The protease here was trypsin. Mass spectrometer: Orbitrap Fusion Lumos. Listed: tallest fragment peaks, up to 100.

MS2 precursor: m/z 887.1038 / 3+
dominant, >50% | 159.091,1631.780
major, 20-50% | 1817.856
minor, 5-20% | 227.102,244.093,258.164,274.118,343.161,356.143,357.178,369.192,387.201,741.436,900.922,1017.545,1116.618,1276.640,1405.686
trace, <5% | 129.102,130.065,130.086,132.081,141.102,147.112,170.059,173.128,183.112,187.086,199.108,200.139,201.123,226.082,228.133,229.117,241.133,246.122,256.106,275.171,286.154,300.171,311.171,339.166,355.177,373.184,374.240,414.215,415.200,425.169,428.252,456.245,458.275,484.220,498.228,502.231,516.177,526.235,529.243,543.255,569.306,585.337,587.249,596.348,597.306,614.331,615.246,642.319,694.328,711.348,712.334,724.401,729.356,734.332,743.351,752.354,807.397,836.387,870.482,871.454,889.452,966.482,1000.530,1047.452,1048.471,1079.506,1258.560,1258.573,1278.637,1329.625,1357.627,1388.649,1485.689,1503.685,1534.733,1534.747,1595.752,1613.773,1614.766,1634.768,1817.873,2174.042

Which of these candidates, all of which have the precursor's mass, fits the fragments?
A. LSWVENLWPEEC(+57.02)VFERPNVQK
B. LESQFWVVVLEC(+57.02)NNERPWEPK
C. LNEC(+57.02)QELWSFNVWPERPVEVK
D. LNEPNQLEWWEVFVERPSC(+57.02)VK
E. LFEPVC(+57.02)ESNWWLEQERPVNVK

Choice A (LSWVENLWPEEC(+57.02)VFERPNVQK). For the b and y ions, the match counts are 17 for A, 2 for B, 3 for C, 3 for D and 1 for E.

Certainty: 0.99
Annotation: {"1631.780": "y13+", "159.091": "W immonium", "1817.856": "y14+", "369.192": "b3-H2O+", "1017.545": "y8+", "1405.686": "y11+", "1276.640": "y10+", "244.093": "int EN", "357.178": "int ENL", "343.161": "int VEN", "1116.618": "y9+", "741.436": "y6+", "274.118": "int SW", "356.143": "int PEE", "900.922": "y14-NH3++", "227.102": "int PE", "387.201": "b3+", "585.337": "y5+", "516.177": "int PEEC(+57.02)", "870.482": "y7+", "200.139": "int NL-CO", "597.306": "b5-H2O+", "1614.766": "y13-NH3+", "228.133": "int NL", "199.108": "int PE-CO", "1534.733": "y12+", "456.245": "int VENL", "1613.773": "y13-H2O+", "311.171": "int PNV", "414.215": "int NLW", "246.122": "int SW-CO", "729.356": "b6+", "1000.530": "y8-NH3+", "201.123": "b2+", "286.154": "int WV", "275.171": "y2+", "339.166": "int ENL-H2O", "147.112": "y1+", "229.117": "int VE", "256.106": "int SW-H2O", "615.246": "int PEEC(+57.02)V", "226.082": "int EN-H2O", "2174.042": "y17+", "712.334": "b6-NH3+", "129.102": "y1-H2O+", "807.397": "y13-H2O++", "173.128": "a2+", "543.255": "int ENLW", "1388.649": "y11-NH3+", "711.348": "b6-H2O+", "373.184": "int SWV", "415.200": "int WVE", "300.171": "int LW", "724.401": "y6-NH3+", "355.177": "int SWV-H2O", "529.243": "int WVEN", "502.231": "int SWVE", "130.086": "y1-NH3+", "374.240": "y3+", "183.112": "b2-H2O+"}